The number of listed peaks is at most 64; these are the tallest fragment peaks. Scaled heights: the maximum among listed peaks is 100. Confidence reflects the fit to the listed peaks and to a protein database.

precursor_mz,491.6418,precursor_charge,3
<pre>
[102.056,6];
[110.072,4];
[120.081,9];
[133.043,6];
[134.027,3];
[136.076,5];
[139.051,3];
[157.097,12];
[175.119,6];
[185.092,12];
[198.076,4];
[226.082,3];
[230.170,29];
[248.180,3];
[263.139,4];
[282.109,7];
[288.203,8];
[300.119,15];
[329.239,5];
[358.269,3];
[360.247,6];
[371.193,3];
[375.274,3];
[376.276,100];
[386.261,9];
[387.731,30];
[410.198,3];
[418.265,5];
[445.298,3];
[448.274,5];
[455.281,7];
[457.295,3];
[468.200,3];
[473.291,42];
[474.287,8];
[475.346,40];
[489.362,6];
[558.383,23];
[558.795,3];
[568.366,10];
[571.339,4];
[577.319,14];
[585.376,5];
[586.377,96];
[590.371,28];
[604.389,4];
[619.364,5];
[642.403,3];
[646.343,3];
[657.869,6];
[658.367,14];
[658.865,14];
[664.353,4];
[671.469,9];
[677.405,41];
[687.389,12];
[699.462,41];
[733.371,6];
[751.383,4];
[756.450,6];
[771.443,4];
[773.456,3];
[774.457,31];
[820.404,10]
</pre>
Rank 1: [TMT6plex]-GVSLLPSDVK[TMT6plex]
Posterior probability: 0.99
Molecular formula: C61[13C]8H119N13[15N]2O19
Calculated mass: 1471.9016 Da
Error: +1.4 ppm
Cleavages seen: 8 of 9
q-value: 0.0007
Protein's organism: Rattus norvegicus
Neutral mass: 1471.904 Da
Ions assigned: 157.097 [int PS-CO], 185.092 [int PS], 230.170 [intact tag], 282.109 [int PSD-H2O], 300.119 [int PSD], 358.269 [a2], 376.276 [y1], 386.261 [b2], 387.731 [y5^2], 445.298 [a3], 455.281 [b3-H2O], 473.291 [b3], 475.346 [y2], 558.383 [a4], 568.366 [b4-H2O], 586.377 [b4], 590.371 [y3], 671.469 [a5], 677.405 [y4], 699.462 [b5], 756.450 [y5-H2O], 774.457 [y5]

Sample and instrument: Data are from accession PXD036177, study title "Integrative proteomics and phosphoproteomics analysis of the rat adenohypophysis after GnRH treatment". Biological source: Rattus norvegicus. The sample: material: adenohypophysis; multiplexed conditions: negative control and GnRH (gonadorelin) treated. The digesting enzyme was trypsin. Spectra were recorded on Q Exactive HF using HCD fragmentation.